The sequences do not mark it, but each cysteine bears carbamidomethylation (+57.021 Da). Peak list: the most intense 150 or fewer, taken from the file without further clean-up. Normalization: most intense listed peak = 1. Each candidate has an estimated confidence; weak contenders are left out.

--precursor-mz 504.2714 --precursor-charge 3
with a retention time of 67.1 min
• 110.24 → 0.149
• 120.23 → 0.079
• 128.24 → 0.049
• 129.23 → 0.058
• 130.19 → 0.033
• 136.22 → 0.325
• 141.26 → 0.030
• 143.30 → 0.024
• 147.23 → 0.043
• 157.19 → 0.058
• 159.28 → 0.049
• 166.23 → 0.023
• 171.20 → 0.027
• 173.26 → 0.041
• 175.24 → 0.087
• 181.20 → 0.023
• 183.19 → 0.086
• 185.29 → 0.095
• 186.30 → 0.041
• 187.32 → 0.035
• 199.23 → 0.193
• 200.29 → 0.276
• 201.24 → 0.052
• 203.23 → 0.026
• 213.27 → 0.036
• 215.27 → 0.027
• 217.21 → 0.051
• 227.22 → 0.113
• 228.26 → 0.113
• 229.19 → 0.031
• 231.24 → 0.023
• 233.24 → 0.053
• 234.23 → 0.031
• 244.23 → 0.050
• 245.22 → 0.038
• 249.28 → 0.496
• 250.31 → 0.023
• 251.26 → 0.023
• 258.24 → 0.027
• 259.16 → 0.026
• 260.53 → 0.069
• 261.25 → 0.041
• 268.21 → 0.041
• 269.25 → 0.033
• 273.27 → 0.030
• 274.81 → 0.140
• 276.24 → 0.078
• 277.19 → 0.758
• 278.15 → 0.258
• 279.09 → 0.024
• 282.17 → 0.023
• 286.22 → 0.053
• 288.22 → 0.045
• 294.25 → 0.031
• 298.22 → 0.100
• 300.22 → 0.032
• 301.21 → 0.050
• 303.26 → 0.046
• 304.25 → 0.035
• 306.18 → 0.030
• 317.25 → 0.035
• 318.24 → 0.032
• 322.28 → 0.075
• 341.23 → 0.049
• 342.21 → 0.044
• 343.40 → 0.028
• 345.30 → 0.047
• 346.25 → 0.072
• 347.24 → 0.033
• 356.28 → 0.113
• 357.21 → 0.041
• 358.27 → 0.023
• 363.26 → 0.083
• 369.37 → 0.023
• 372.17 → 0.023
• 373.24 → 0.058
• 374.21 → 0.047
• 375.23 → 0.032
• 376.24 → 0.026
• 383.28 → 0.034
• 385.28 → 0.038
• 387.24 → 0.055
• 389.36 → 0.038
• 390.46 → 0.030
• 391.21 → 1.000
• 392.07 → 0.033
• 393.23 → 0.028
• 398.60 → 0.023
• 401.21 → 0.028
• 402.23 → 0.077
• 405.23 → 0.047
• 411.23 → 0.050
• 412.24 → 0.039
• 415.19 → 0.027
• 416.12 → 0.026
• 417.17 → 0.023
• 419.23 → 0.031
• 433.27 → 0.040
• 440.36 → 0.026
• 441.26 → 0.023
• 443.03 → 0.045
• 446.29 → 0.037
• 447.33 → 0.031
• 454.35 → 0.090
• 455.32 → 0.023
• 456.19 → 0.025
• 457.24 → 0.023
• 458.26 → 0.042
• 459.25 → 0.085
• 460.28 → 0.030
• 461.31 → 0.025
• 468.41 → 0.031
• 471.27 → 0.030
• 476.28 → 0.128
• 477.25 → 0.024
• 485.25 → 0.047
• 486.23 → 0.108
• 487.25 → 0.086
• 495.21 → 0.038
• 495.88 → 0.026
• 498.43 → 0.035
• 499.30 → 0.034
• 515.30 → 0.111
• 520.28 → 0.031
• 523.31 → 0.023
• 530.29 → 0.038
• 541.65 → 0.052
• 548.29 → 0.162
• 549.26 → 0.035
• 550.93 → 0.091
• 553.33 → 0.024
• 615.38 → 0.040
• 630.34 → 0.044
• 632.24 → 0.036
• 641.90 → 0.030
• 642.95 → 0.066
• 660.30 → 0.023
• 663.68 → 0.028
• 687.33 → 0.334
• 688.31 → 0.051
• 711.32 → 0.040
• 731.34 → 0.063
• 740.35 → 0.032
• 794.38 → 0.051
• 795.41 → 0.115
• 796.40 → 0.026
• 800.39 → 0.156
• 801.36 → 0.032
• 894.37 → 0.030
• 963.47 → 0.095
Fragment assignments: 110.24 is imm(H); 136.22 is imm(Y); 175.24 is y1; 199.23 is a2; 227.22 is b2; 274.81 is b5 2+; 298.22 is b3; 303.26 is y2; 356.28 is b6 2+; 402.23 is y3; 411.23 is b4; 515.30 is y4; 548.29 is b5; 549.26 is b5 iso1; 550.93 is y9 2+; 630.34 is y5; 687.33 is y6; 688.31 is y6 iso1; 711.32 is b6; 800.39 is y7; 801.36 is y7 iso1; 963.47 is y8
Shortlist:
1) [+26.0157]-AEAIHYIGDLVQR (prob. 85%)
2) something unlisted (prob. 15%)
Calculated monoisotopic mass: 1509.7940 Da
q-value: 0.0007
Residues the ladder does not order: A1-E2

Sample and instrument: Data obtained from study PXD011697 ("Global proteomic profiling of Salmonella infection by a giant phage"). In terms of species, the sample is from Salmonella phage SPN3US. The digest was prepared with trypsin. MS instrument: Orbitrap Fusion Lumos. MS2 resolution: low (0.5 m/z tolerance).